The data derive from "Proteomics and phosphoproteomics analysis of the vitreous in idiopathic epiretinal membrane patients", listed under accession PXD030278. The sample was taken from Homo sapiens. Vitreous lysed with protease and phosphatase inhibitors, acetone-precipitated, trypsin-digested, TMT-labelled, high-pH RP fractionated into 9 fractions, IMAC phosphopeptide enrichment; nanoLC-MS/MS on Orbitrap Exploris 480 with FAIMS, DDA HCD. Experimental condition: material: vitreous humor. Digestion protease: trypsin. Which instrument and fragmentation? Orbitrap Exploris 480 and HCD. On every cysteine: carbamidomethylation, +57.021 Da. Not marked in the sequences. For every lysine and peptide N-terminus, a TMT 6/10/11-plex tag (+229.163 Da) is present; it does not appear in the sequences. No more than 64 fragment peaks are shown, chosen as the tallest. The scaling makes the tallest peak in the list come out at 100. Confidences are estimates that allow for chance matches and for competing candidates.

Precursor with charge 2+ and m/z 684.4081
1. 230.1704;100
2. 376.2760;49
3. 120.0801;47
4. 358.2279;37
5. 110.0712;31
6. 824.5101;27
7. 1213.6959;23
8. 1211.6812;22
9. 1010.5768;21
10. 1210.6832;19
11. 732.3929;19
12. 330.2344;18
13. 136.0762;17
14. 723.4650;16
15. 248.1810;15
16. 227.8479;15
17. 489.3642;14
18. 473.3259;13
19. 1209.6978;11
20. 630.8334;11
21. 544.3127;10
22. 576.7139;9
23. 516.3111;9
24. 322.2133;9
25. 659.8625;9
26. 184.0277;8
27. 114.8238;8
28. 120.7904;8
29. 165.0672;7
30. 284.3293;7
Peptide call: QWTSFLK
Est. probability: 0.99
Mods: only the fixed ones; Chemical formula: C60[13C]8H104N12[15N]2O15; Calculated monoisotopic mass: 1366.8015 Da; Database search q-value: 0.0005; Residues the ladder does not order: none
Assigned peaks: 376.2760: y1 +K; 489.3642: y2 +L; 723.4650: y4 +SF; 824.5101: y5 +T; 1010.5768: y6 +W; 358.2279: b1 +Q; 544.3127: b2 +W; 732.3929: b4 +TS; 330.2344: a1; 516.3111: a2; 120.0801: Imm-F; 230.1704: intact tag